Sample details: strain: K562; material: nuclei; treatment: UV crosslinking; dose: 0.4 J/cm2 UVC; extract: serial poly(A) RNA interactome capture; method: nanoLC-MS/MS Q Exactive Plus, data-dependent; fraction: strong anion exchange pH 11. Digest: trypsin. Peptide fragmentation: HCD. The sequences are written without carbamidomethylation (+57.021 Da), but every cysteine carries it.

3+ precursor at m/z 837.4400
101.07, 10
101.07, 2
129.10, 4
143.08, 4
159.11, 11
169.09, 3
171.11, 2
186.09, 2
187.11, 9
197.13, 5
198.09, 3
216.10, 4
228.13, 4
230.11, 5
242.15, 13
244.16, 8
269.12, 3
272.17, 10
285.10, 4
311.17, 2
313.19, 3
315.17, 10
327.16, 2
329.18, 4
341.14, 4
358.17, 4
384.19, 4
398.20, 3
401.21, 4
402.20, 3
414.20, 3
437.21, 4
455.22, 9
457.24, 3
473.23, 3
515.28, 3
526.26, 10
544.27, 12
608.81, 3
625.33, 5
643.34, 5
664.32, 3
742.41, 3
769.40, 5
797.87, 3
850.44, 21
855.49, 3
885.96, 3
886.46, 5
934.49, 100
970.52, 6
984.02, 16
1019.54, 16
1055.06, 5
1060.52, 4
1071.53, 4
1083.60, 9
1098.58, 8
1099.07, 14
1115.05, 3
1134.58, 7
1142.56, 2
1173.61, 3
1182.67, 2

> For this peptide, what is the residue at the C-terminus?
R = arginine.

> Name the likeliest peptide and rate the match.
SVQSAAVPAPTSQLLSSLEKDEPR (very high)

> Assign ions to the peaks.
101.07: immonium Q | 143.08: internal AA | 159.11: a2 | 169.09: b2-H2O | 171.11: internal AV | 187.11: b2 | 197.13: internal VP | 198.09: internal QS-H2O | 216.10: internal QS | 228.13: internal VQ | 230.11: internal SAA | 242.15: internal QL | 272.17: y2 | 311.17: internal SQL-H2O | 315.17: b3 | 329.18: internal SQL | 358.17: internal QSAA | 384.19: b4-H2O | 401.21: y3 | 402.20: b4 | 414.20: internal PTSQ | 455.22: b5-H2O | 473.23: b5 | 526.26: b6-H2O | 544.27: b6 | 625.33: b7-H2O | 643.34: b7 | 850.44: y15++ | 885.96: y16++ | 886.46: y7 | 934.49: y17++ | 984.02: y18++ | 1019.54: y19++ | 1055.06: y20++ | 1060.52: y9 | 1098.58: y21++ | 1099.07: y21++ iso1 | 1173.61: y10

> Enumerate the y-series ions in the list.
y2, y3, y7, y9, y10, y15, y16, y17, y18, y19, y20 and y21.

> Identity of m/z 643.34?
The peak at m/z 643.34 belongs to b7, i.e. the first 7 residues (SVQSAAV), charge 1+.